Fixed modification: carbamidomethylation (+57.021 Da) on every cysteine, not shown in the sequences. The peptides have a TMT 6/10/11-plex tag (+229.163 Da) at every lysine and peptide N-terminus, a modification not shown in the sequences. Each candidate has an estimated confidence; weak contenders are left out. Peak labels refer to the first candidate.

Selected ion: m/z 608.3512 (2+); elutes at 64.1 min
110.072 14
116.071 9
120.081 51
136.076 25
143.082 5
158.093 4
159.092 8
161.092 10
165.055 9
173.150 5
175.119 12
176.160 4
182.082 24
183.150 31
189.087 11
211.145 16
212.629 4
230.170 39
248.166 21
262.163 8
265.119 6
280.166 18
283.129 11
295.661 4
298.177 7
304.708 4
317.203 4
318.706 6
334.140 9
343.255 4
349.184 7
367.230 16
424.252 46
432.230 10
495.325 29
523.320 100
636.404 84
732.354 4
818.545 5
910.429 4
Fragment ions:
m/z 110.072: imm(H)
m/z 136.076: imm(Y)
m/z 161.092: internal ST-CO
m/z 182.082: y1
m/z 183.150: internal IP-CO
m/z 189.087: internal ST
m/z 211.145: internal IP
m/z 230.170: cleaved tag
m/z 265.119: y2-H2O
m/z 280.166: internal PLS-H2O
m/z 283.129: y2
m/z 298.177: internal PLS
m/z 318.706: b4++
m/z 367.230: b1
m/z 424.252: b2
m/z 495.325: a3
m/z 523.320: b3
m/z 636.404: b4
Likeliest peptide: HGVIPLSTY, probability 99%
Mass error: +1.3 ppm; Bond coverage: 6 of 8; Precursor neutral mass: 1214.688 Da; Cleavage: one end was not made by the enzyme

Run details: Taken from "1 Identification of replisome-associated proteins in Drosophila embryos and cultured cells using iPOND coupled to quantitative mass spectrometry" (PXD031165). The sample was taken from Drosophila melanogaster. Sample details: extract: iPOND streptavidin pull-down of EdU-labelled nascent chromatin; multiplexed conditions: EdU pulse and thymidine chase replicates. Digestion: trypsin. Fragmentation used: HCD.